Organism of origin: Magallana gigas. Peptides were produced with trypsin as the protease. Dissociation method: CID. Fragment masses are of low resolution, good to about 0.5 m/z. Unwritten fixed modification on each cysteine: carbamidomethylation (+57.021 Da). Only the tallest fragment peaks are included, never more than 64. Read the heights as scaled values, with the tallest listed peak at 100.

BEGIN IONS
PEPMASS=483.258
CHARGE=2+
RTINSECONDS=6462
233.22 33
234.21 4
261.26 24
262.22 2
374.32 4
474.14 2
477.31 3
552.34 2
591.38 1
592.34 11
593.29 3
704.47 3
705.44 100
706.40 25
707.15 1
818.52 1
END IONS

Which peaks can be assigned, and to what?
234.21	y2 +SK
477.31	y4 +GW
592.34	y5 +D
705.44	y6 +L
818.52	y7 +I
261.26	b2 +FI
374.32	b3 +L
233.22	a2
704.47	a6
593.29	y5 isotope
706.40	y6 isotope

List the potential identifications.
1. FILDGWSK - 99%

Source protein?
Hydroxyacyl-coenzyme A dehydrogenase, mitochondrial (CGI_10007699, K1PLM3), residues 266 to 273; the same sequence is also encoded elsewhere (other genes: 3).